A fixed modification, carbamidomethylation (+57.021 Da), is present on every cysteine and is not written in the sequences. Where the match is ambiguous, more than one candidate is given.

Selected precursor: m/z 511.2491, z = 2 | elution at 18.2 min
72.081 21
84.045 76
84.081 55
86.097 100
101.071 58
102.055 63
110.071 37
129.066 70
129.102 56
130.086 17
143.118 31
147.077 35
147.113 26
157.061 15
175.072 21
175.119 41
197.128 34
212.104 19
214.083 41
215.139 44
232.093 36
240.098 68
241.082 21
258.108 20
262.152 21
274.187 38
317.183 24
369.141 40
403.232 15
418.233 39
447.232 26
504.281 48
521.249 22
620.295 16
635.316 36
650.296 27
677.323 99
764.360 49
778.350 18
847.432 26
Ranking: {"SSGLGSDVGSR": "99%"}
Molecular formula: C39H68N14O18
Theoretical neutral mass: 1020.4836 Da
Bond coverage: 6 of 10
From protein: Myotubularin-related protein 5 (Sbf1, Q6ZPE2)
Residues: 1287-1297
Fragment matches:
72.081 21 imm. V
84.045 76 ?
84.081 55 ?
86.097 100 imm. L/I
101.071 58 ?
102.055 63 ?
110.071 37 ?
129.066 70 ?
129.102 56 ?
130.086 17 ?
143.118 31 ?
147.077 35 a2
147.113 26 ?
157.061 15 b2-H2O
175.072 21 b2
175.119 41 y1
197.128 34 ?
212.104 19 ?
214.083 41 b3-H2O
215.139 44 ?
232.093 36 b3
240.098 68 ?
241.082 21 ?
258.108 20 ?
262.152 21 y2
274.187 38 ?
317.183 24 ?
369.141 40 ?
403.232 15 ?
418.233 39 ?
447.232 26 ?
504.281 48 ?
521.249 22 ?
620.295 16 y6
635.316 36 ?
650.296 27 ?
677.323 99 y7
764.360 49 ?
778.350 18 ?
847.432 26 y9

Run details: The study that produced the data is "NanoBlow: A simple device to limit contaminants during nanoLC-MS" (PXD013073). The sample under study is from Mus musculus. Proteins were proteolysed with trypsin. Acquisition: HCD on Q Exactive.